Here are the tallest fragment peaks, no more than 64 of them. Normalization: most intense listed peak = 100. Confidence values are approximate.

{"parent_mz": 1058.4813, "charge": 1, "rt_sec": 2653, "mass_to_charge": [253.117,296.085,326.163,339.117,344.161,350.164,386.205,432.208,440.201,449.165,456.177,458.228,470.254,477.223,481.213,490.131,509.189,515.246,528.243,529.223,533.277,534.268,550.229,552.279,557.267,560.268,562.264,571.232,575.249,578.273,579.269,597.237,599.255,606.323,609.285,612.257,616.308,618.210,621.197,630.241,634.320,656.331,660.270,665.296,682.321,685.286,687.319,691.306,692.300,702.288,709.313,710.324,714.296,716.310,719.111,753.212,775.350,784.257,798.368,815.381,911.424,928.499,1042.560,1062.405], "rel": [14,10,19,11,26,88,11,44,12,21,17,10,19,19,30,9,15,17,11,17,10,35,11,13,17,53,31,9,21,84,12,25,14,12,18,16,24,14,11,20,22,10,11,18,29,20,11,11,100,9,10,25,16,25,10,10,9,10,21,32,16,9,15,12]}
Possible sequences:
  YAIETMPSF (prob. 99%)
Modified residues: none
Molecular formula: C49H71N9O15S
Monoisotopic mass: 1057.4790 Da
Mass error: -4.7 ppm
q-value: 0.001
Order taken from the database: Y1-E4, S8-F9
Peak identities: 350.164 y_3+ | 578.273 b_5+ | 560.268 b_5-H2O+ | 481.213 y_4+ | 477.223 b_4+ | 253.117 y_2+ | 579.269 b_5+ 13C | 691.306 b_6-H2O+ | 709.313 b_6+

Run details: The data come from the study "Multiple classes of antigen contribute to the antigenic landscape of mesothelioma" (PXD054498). organism=Homo sapiens. Experimental condition: material: pleural effusion cells; clinical group: epithelioid malignant pleural mesothelioma; extract: HLA class I peptides (W6/32 immunoprecipitation). No protease digestion was performed before the peptides were measured. Spectra were acquired on Bruker Daltonics timsTOF series.